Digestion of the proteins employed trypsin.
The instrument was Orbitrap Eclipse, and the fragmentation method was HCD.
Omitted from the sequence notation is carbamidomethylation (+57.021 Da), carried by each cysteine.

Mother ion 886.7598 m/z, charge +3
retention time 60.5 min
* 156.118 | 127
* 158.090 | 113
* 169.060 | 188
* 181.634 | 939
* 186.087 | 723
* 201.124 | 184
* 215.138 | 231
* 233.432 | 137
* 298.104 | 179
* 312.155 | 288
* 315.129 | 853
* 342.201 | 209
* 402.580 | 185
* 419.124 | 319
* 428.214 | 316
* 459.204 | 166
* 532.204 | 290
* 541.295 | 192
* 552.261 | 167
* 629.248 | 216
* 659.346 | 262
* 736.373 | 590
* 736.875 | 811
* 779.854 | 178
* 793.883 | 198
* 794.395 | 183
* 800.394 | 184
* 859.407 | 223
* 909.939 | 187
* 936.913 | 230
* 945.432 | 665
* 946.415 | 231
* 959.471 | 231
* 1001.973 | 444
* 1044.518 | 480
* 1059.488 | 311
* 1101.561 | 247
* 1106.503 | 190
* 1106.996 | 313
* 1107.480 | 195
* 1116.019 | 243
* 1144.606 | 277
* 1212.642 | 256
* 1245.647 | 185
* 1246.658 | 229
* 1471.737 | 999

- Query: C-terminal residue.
  Lysine, written K.

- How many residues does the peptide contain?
  The peptide is 24 residues long.

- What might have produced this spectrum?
  1. NAELLDIN[Deamidated]GMDPETGDTVLHEFVK (95%)

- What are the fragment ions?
  659.346 y5 | 1144.606 y10 | 1245.647 y11 | 1471.737 y13 | 736.373 y13^2+ | 793.883 y14^2+ | 859.407 y15^2+ | 945.432 y17^2+ | 1001.973 y18^2+ | 1059.488 y19^2+ | 1116.019 y20^2+ | 186.087 b2 | 315.129 b3 | 428.214 b4 | 541.295 b5 | 936.913 y17-NH3^2+ | 169.060 b2-NH3 | 298.104 b3-NH3 | 158.090 a2 | 201.124 internal TV | 342.201 internal LLD | 419.124 internal N[Deamidated]GMD | 736.875 y13^2+ isotope | 1246.658 y11 isotope

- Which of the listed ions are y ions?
  y5, y10, y11, y13, y14, y15, y17, y18, y19 and y20.

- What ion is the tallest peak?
  m/z 1471.737: y13, the last 13 residues (PETGDTVLHEFVK), charge 1+.